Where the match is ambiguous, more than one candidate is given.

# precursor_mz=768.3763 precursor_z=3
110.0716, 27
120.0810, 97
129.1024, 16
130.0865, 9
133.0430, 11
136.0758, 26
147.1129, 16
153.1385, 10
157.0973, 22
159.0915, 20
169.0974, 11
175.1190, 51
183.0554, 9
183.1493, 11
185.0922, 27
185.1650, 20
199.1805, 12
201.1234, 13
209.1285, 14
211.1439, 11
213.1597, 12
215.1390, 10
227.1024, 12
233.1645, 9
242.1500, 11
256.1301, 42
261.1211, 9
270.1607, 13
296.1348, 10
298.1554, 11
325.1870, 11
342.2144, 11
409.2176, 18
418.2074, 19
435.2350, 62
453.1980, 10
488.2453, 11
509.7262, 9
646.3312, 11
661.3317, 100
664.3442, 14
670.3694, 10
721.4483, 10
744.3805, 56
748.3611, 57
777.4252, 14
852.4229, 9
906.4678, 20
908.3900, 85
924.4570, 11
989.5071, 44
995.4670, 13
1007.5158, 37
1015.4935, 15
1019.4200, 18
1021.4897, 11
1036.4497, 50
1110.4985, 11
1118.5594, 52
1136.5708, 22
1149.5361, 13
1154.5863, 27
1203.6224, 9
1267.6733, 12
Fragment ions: immonium H at 110.07, immonium F at 120.08, immonium C(cam) at 133.04, immonium Y at 136.08, a2+ at 157.10, int PA at 169.10, y1+ at 175.12, b2+ at 185.09, int PE at 227.10, int LQ at 242.15, b3+ at 256.13, int PY at 261.12, int ASH at 296.13, int IASH at 409.22, y3-NH3+ at 418.21, y3+ at 435.24, y8-H2O++ at 509.73, b7-H2O+ at 646.33, y5+ at 661.33, b7+ at 664.34, y6+ at 748.36, b8+ at 777.43, b9+ at 906.47, y7+ at 908.39, b10-H2O+ at 989.51, b10+ at 1007.52, y17-H2O++ at 1015.49, y8-NH3+ at 1019.42, y8+ at 1036.45, b11-H2O+ at 1136.57, y9+ at 1149.54, b11+ at 1154.59, b12+ at 1267.67
Ranking:
* SPAIASHIETFLQC(+57.02)SPEPYR: high
Mods: carbamidomethylation on C14 | Chemical formula: C102H155N27O32S | Matched intensity: 69% | Cleavages seen: 13 of 19 | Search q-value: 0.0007 | Measured neutral mass: 2302.107 Da

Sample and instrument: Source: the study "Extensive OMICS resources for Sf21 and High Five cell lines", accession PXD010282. Species listed for the study: Spodoptera frugiperda and Trichoplusia ni. Proteins were proteolysed with trypsin. These are deconvoluted peaks, so an ion of higher charge, the precursor included, can appear at its 1+ m/z.